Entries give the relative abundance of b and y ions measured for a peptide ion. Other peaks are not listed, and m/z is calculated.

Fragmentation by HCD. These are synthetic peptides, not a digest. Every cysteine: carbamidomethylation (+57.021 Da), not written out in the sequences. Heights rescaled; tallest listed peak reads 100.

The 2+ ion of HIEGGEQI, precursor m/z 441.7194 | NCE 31
132.102	57	y1
251.150	86	b2
380.193	29	b3
437.214	17	b4
494.236	97	b5
623.278	100	b6
751.337	38	b7

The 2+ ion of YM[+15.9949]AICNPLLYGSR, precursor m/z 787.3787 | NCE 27
175.119	3	y1
262.151	2	y2
311.106	46	b2
319.172	26	y3
382.143	58	b3
403.232	2	y7(2+)
482.236	32	y4
495.227	17	b4
540.269	2	y9(2+)
595.320	14	y5
596.811	2	y10(2+)
632.329	2	y11(2+)
655.258	4	b5
705.847	4	y12(2+)
708.404	3	y6
769.301	6	b6
805.457	52	y7
919.500	30	y8
979.438	5	b8
1079.530	100	y9
1092.522	5	b9
1192.614	34	y10
1255.585	4	b10
1263.651	87	y11

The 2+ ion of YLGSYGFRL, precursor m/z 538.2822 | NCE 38
132.102	4	y1
277.155	8	b2
288.203	2	y2
334.176	2	b3
435.271	2	y3
492.293	13	y4
655.356	11	y5
742.388	10	y6
799.410	100	y7
912.494	17	y8

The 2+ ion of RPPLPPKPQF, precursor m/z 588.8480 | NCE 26
166.086	5	y1
254.161	2	b2
294.145	4	y2
391.198	72	y3
442.279	9	b8(2+)
464.298	27	b4
506.309	16	b9(2+)
510.797	3	y9(2+)
561.351	3	b5
616.345	2	y5
713.398	17	y6
786.498	100	b7
883.551	1	b8
923.535	1	y8
1020.588	10	y9

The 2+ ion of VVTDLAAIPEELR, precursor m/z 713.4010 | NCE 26
175.119	2	y1
199.144	22	b2
288.203	4	y2
300.192	5	b3
415.219	14	b4
417.246	2	y3
528.303	12	b5
599.340	12	b6
614.333	1	y11(2+)
643.341	100	y5
670.377	20	b7
756.425	30	y6
783.461	8	b8
827.462	49	y7
898.499	47	y8
1011.583	8	y9
1126.610	8	y10
1227.658	19	y11